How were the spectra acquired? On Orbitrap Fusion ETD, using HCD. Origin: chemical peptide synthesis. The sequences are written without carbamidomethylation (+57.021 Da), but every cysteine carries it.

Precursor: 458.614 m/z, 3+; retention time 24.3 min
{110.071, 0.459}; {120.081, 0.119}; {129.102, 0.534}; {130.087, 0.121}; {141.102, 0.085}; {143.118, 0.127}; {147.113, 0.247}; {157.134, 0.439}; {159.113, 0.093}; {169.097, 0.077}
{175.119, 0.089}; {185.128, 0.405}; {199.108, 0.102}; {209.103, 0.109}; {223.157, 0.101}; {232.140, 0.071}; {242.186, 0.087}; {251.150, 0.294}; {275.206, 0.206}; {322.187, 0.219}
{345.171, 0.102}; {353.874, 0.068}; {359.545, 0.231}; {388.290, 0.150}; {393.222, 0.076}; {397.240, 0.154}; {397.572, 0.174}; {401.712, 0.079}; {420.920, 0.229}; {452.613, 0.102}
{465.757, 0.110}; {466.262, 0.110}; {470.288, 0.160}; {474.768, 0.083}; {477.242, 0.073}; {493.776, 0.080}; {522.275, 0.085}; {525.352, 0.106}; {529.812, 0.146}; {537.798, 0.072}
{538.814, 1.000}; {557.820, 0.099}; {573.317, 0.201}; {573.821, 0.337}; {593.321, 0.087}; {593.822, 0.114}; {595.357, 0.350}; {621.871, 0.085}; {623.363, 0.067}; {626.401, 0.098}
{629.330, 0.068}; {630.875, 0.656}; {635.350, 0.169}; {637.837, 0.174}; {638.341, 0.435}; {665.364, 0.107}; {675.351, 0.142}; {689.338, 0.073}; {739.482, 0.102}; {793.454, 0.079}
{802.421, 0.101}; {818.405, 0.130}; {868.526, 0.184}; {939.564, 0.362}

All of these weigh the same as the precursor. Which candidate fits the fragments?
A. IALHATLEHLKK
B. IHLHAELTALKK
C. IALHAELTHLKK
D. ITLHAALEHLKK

The answer is IALHAELTHLKK, option C.

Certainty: 99%
Annotation:
538.814 → y9(2+)
630.875 → y11(2+)
129.102 → y1-H2O
110.071 → H immonium
157.134 → a2
185.128 → b2
939.564 → y8
595.357 → y10(2+)
251.150 → int LH
147.113 → y1
359.545 → y9(3+)
420.920 → y11(3+)
322.187 → int ALH
275.206 → y2
868.526 → y7
397.572 → y10(3+) 13C
635.350 → b6
470.288 → y8(2+)
397.240 → y10(3+)
388.290 → y3
529.812 → y9-H2O(2+)
130.087 → y1-NH3
209.103 → int HA
525.352 → y4
452.613 → p-H2O(3+)
739.482 → y6
223.157 → int LH-CO
626.401 → y5
242.186 → int LK
621.871 → y11-H2O(2+)
493.776 → b9(2+)
393.222 → int ALHA